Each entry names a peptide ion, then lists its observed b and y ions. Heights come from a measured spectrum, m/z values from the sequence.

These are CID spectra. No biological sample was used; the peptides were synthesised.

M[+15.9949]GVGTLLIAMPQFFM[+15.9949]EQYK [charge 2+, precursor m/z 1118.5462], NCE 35
pic 310.1761 / 2 [y2] | pic 438.2347 / 9 [y3] | pic 462.2017 / 6 [b5] | pic 567.2773 / 16 [y4] | pic 575.2858 / 27 [b6] | pic 617.2841 / 23 [y9++] |
pic 688.3698 / 53 [b7] | pic 714.3127 / 51 [y5] | pic 718.3229 / 12 [y11++] | pic 801.4539 / 93 [b8] | pic 831.4069 / 4 [y13++] | pic 861.3811 / 51 [y6] |
pic 872.4910 / 141 [b9] | pic 938.4728 / 16 [y15++] | pic 1003.5315 / 227 [b10] | pic 1008.4495 / 54 [y7] | pic 1016.5178 / 23 [y17++] | pic 1100.5842 / 267 [b11] |
pic 1136.5081 / 13 [y8] | pic 1228.6428 / 25 [b12] | pic 1233.5609 / 1000 [y9] | pic 1364.6013 / 440 [y10] | pic 1375.7112 / 17 [b13] | pic 1435.6384 / 463 [y11] |
pic 1522.7797 / 25 [b14] | pic 1548.7225 / 195 [y12] | pic 1661.8066 / 85 [y13] | pic 1669.8151 / 21 [b15] | pic 1774.8906 / 33 [y14] | pic 1798.8577 / 9 [b16] |
pic 1875.9384 / 2 [y15] | pic 1926.9163 / 13 [b17] | pic 1932.9598 / 13 [y16]

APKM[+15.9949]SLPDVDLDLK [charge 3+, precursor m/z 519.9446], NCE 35
pic 147.1128 / 1 [y1] | pic 169.0972 / 8 [b2] | pic 188.1155 / 1 [y3++] | pic 222.6174 / 3 [b4++] | pic 260.1969 / 230 [y2] | pic 266.1334 / 8 [b5++] |
pic 297.1921 / 12 [b3] | pic 302.1711 / 2 [y5++] | pic 322.6754 / 323 [b6++] | pic 351.7053 / 19 [y6++] | pic 371.2018 / 36 [b7++] | pic 375.2238 / 14 [y3] |
pic 428.7153 / 126 [b8++] | pic 444.2275 / 36 [b4] | pic 457.7451 / 1000 [y8++] | pic 478.2495 / 106 [b9++] | pic 488.3079 / 78 [y4] | pic 514.2871 / 153 [y9++] |
pic 531.2595 / 53 [b5] | pic 535.7630 / 59 [b10++] | pic 557.8032 / 15 [y10++] | pic 592.3050 / 28 [b11++] | pic 603.3348 / 106 [y5] | pic 631.3209 / 7 [y11++] |
pic 644.3436 / 561 [b6] | pic 649.8185 / 627 [b12++] | pic 695.3683 / 63 [y12++] | pic 702.4033 / 74 [y6] | pic 706.3605 / 23 [b13++] | pic 741.3964 / 7 [b7] |
pic 743.8947 / 33 [y13++] | pic 817.4302 / 57 [y7] | pic 856.4233 / 11 [b8] | pic 914.4829 / 705 [y8] | pic 955.4918 / 4 [b9] | pic 1027.5670 / 1 [y9] |
pic 1070.5187 / 1 [b10] | pic 1261.6344 / 1 [y11]

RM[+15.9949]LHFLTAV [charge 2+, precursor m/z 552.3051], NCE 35
pic 189.1234 / 23 [y2] | pic 277.6470 / 25 [b4++] | pic 290.1711 / 87 [y3] | pic 304.1438 / 6 [b2] | pic 344.1949 / 16 [y6++] | pic 351.1812 / 262 [b5++] |
pic 403.2551 / 44 [y4] | pic 407.7233 / 420 [b6++] | pic 417.2278 / 77 [b3] | pic 458.2471 / 666 [b7++] | pic 474.2546 / 5 [y8++] | pic 493.7657 / 1000 [b8++] |
pic 554.2867 / 3 [b4] | pic 687.3824 / 31 [y6] | pic 701.3552 / 160 [b5] | pic 800.4665 / 5 [y7] | pic 814.4393 / 359 [b6] | pic 915.4869 / 34 [b7] |
pic 947.5019 / 1 [y8] | pic 986.5240 / 14 [b8]

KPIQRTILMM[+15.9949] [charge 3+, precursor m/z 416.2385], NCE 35
pic 166.0532 / 114 [y1] | pic 170.1232 / 1 [b3++] | pic 226.1550 / 2 [b2] | pic 234.1525 / 1 [b4++] | pic 297.0937 / 62 [y2] | pic 312.2030 / 2 [b5++] |
pic 339.2391 / 2 [b3] | pic 362.7269 / 5 [b6++] | pic 390.7090 / 5 [y6++] | pic 410.1778 / 3 [y3] | pic 419.2689 / 2 [b7++] | pic 454.7383 / 6 [y7++] |
pic 467.2976 / 9 [b4] | pic 475.8109 / 242 [b8++] | pic 511.2803 / 3 [y8++] | pic 523.2618 / 1 [y4] | pic 541.3312 / 1000 [b9++] | pic 559.8066 / 10 [y9++] |
pic 623.3987 / 1 [b5] | pic 624.3095 / 2 [y5] | pic 724.4464 / 1 [b6] | pic 780.4106 / 1 [y6] | pic 837.5305 / 1 [b7] | pic 908.4692 / 1 [y7] |
pic 950.6146 / 1 [b8] | pic 1021.5533 / 1 [y8]

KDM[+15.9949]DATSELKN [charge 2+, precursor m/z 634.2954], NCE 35
pic 244.1292 / 63 [b2] | pic 261.1557 / 73 [y2] | pic 346.1847 / 3 [y6++] | pic 374.2398 / 152 [y3] | pic 383.1578 / 10 [b7++] | pic 391.1646 / 9 [b3] |
pic 439.2167 / 22 [y8++] | pic 447.6791 / 22 [b8++] | pic 503.2824 / 20 [y4] | pic 504.2211 / 33 [b9++] | pic 506.1915 / 178 [b4] | pic 512.7344 / 68 [y9++] |
pic 568.2686 / 207 [b10++] | pic 570.2479 / 93 [y10++] | pic 577.2286 / 411 [b5] | pic 590.3144 / 151 [y5] | pic 678.2763 / 109 [b6] | pic 691.3621 / 51 [y6] |
pic 762.3992 / 206 [y7] | pic 765.3083 / 57 [b7] | pic 877.4261 / 88 [y8] | pic 894.3510 / 448 [b8] | pic 1007.4350 / 1000 [b9] | pic 1024.4615 / 119 [y9] |
pic 1135.5299 / 107 [b10] | pic 1139.4885 / 270 [y10]

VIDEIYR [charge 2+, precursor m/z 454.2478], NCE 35
pic 175.1190 / 17 [y1] | pic 213.1598 / 202 [b2] | pic 328.1867 / 39 [b3] | pic 338.1823 / 59 [y2] | pic 348.1716 / 6 [y5++] | pic 404.7136 / 12 [y6++] |
pic 451.2664 / 2 [y3] | pic 457.2293 / 4 [b4] | pic 570.3134 / 28 [b5] | pic 580.3090 / 63 [y4] | pic 695.3359 / 1000 [y5] | pic 733.3767 / 16 [b6] |
pic 808.4199 / 36 [y6]

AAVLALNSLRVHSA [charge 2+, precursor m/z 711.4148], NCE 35
pic 242.1499 / 45 [b3] | pic 314.1459 / 59 [y3] | pic 355.2340 / 58 [b4] | pic 385.2194 / 15 [y7++] | pic 413.2143 / 55 [y4] | pic 426.2711 / 81 [b5] |
pic 442.2408 / 27 [y8++] | pic 498.7829 / 53 [y9++] | pic 505.3113 / 42 [b10++] | pic 534.3015 / 39 [y10++] | pic 539.3552 / 78 [b6] | pic 569.3154 / 143 [y5] |
pic 590.8435 / 53 [y11++] | pic 623.3749 / 200 [b12++] | pic 640.3777 / 246 [y12++] | pic 653.3981 / 153 [b7] | pic 666.8909 / 1000 [b13++] | pic 675.8962 / 292 [y13++] |
pic 682.3995 / 104 [y6] | pic 740.4301 / 27 [b8] | pic 769.4315 / 67 [y7] | pic 853.5142 / 20 [b9] | pic 883.4744 / 148 [y8] | pic 996.5585 / 115 [y9] |
pic 1009.6153 / 147 [b10] | pic 1067.5956 / 82 [y10] | pic 1108.6837 / 307 [b11] | pic 1180.6797 / 14 [y11] | pic 1245.7427 / 12 [b12] | pic 1279.7480 / 5 [y12] |
pic 1332.7747 / 1 [b13]